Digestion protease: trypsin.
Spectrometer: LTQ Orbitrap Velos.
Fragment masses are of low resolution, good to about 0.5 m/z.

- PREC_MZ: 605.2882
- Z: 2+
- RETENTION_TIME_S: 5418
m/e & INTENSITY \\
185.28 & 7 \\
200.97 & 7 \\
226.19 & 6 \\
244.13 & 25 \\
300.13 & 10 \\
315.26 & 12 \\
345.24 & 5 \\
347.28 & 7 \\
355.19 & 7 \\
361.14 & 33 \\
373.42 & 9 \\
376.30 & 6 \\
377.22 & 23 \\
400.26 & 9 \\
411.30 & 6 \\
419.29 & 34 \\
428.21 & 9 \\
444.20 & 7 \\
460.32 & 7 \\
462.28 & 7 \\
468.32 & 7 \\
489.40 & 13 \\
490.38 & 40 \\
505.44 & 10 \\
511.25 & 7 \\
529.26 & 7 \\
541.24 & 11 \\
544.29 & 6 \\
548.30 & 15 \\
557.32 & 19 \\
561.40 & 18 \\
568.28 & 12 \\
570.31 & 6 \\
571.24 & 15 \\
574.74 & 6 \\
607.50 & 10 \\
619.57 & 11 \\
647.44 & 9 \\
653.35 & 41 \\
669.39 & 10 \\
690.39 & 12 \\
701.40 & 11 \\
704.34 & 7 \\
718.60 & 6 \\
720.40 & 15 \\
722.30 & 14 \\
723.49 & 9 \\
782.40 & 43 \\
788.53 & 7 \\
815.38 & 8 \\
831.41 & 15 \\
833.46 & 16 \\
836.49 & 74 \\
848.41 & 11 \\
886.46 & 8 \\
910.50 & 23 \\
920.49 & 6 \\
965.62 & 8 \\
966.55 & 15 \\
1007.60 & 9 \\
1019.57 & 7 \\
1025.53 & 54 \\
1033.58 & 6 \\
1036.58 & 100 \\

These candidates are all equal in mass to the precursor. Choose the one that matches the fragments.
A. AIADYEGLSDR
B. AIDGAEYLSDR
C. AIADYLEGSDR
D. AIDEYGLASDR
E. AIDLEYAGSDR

Result: B, AIDGAEYLSDR. A count of matched b and y ions gives 7 for A, 13 for B, 6 for C, 8 for D and 8 for E.

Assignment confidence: 90%
Labelled peaks: y3 = 377.22, y4 = 490.38, y5 = 653.35, y6 = 782.40, y8 = 910.50, y9 = 1025.53, b2 = 185.28, b3 = 300.13, b5 = 428.21, b6 = 557.32, b7 = 720.40, b8 = 833.46, b9 = 920.49, b8-H2O = 815.38, a5 = 400.26, a6 = 529.26, y9-H2O or a10 = 1007.60